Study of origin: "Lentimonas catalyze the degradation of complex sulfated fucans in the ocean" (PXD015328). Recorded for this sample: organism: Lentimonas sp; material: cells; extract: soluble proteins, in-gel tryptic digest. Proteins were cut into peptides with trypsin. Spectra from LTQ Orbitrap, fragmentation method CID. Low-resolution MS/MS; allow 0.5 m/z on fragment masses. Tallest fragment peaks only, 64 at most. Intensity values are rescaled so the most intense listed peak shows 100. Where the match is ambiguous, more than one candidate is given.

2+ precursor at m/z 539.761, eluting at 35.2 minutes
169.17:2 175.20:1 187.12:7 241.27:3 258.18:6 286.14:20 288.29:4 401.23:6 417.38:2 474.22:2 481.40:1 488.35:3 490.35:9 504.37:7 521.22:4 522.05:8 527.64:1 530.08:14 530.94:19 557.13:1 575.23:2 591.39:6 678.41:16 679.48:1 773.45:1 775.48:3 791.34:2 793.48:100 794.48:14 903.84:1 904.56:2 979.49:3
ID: VWDSSSEIR
Confidence: high
Close rivals: n/a
Modifications: none
Formula: C46H71N13O17
Intensity explained: 82%
Bond coverage: 8 of 8
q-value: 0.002
Observed mass: 1077.507 Da
Residues whose order the peaks leave open: none
Fragment ions:
* 175.20 = y1
* 258.18 = a2
* 286.14 = b2
* 288.29 = y2
* 401.23 = b3
* 417.38 = y3
* 488.35 = b4
* 490.35 = y8^2
* 504.37 = y4
* 530.94 = prec-H2O^2
* 591.39 = y5
* 678.41 = y6
* 679.48 = y6 13C
* 775.48 = y7-H2O
* 793.48 = y7
* 794.48 = y7 13C
* 904.56 = b8
* 979.49 = y8